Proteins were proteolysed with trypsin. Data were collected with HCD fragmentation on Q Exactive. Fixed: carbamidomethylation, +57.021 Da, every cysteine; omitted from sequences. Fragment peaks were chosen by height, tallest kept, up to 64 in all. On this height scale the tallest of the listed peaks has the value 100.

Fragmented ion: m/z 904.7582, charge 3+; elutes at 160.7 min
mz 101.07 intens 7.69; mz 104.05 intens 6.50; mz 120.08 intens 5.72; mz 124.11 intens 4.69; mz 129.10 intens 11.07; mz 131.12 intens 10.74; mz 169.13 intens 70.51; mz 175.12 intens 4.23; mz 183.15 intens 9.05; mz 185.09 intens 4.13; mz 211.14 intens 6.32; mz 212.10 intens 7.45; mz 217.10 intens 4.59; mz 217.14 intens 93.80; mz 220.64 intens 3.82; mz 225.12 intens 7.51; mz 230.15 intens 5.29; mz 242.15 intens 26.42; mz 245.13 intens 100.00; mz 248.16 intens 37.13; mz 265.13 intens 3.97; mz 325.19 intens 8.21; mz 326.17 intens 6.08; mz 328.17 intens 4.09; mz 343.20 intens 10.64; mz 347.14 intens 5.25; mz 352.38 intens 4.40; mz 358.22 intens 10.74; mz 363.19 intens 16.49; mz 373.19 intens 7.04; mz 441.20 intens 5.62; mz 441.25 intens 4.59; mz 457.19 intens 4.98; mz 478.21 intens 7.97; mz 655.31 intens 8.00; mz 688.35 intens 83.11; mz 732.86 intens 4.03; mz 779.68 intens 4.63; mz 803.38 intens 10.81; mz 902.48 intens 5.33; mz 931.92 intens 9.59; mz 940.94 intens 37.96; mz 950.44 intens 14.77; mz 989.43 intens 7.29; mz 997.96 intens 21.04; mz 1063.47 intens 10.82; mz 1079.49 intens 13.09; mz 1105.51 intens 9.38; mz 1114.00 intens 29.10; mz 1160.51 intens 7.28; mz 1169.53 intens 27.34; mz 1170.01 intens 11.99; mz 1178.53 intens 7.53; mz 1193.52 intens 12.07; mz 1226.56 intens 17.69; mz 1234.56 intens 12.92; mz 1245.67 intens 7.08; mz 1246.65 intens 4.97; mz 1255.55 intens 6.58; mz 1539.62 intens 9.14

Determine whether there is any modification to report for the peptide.
None to report.

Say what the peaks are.
ion	m/z
imm(Q)	101.07
imm(M)	104.05
imm(F)	120.08
y1-H2O	129.10
PL-CO internal	183.15
PL internal	211.14
NP internal	212.10
a2	217.14
y2-H2O	230.15
IQ internal	242.15
b2	245.13
y2	248.16
IQT-H2O internal	325.19
DPL internal	326.17
IQT internal	343.20
TMN internal	347.14
b3	358.22
y3	363.19
MIQ internal	373.19
DPLD internal	441.20
y4	478.21
PADENK internal	655.31
y6	688.35
y7	803.38
y16-H2O^2	931.92
y16^2	940.94
y8	950.44
y17-NH3^2	989.43
y17^2	997.96
y18^2	1063.47
y9	1079.49
y19^2	1114.00
y20-NH3^2	1169.53
y10	1226.56
y21^2	1234.56

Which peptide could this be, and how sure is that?
LMIQTMNPADENKFEFDPLDDTK, probability 99%

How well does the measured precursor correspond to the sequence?
Theory gives m/z 904.7559; the error is then +2.5 ppm.